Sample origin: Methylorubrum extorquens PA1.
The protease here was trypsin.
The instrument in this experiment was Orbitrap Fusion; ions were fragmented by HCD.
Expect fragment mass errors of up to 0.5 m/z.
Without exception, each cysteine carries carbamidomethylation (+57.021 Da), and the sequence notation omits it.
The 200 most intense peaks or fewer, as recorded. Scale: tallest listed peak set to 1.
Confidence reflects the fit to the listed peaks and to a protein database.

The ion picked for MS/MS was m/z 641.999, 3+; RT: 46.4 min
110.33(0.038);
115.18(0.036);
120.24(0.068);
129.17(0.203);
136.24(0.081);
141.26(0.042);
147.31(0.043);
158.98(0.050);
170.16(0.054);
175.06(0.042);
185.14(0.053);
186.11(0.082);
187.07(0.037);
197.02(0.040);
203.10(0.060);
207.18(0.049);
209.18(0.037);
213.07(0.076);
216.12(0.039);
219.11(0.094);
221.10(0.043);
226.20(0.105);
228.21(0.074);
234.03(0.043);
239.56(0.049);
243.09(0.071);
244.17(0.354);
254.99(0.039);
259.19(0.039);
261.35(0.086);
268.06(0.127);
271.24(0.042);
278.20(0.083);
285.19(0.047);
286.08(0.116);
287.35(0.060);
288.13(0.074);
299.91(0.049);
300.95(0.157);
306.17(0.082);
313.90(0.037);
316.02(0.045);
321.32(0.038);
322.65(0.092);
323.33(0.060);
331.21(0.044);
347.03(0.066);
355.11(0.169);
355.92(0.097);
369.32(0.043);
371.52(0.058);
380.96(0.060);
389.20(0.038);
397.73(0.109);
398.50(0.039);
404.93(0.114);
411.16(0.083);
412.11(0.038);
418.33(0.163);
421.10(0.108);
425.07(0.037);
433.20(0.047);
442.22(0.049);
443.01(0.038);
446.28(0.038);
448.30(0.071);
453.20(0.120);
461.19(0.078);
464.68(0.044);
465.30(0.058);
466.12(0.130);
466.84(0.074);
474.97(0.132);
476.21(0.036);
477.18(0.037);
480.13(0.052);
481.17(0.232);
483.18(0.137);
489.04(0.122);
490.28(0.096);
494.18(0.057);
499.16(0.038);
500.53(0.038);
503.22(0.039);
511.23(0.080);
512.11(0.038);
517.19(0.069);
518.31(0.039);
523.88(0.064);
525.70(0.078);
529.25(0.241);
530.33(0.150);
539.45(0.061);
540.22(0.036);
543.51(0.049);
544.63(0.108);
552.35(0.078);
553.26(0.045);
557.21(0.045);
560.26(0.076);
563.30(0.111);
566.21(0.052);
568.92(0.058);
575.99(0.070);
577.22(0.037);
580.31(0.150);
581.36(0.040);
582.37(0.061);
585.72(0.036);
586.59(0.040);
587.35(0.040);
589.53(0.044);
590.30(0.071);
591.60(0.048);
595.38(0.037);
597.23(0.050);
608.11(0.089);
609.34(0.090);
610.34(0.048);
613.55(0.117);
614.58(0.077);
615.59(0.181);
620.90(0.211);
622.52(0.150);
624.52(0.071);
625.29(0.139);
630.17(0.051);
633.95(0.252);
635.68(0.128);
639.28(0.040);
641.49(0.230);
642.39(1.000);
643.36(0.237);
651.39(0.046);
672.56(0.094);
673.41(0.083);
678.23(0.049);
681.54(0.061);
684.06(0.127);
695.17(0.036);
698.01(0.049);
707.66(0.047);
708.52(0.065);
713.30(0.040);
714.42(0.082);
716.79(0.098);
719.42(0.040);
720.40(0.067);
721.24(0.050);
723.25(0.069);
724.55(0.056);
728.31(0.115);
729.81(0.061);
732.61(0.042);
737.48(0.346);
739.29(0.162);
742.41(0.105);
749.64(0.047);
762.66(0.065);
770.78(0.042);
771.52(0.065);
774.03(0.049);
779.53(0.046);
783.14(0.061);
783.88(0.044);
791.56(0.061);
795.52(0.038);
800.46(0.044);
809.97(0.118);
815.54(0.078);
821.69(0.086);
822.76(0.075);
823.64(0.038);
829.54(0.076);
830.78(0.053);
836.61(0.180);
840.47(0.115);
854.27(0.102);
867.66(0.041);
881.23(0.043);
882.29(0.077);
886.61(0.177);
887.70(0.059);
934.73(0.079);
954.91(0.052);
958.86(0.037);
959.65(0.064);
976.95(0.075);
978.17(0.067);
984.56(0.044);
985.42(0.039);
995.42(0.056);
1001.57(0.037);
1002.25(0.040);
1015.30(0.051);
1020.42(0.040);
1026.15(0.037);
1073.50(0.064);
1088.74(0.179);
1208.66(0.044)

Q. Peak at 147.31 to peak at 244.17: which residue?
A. Gap: 96.86 | Match: proline (P) | Residue mass: 97.05

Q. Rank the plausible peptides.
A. AGKYGPYVSDGSVNATLPK - high

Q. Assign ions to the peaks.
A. y2 244.17, b7 737.48, y5 529.25, b8 836.61, y11 1088.74, y9 886.61, y7 742.41, Imm-Y 136.24, y8 829.54, y9 iso1 887.70, y1 147.31, y10 1001.57

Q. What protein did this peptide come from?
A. DNA topoisomerase 1 (topA, A0AAX3WAC4), residues 806 to 824.

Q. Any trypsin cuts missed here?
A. 1 missed: after K3.

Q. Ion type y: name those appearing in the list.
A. y1, y2, y5, y7, y8, y9, y10 and y11.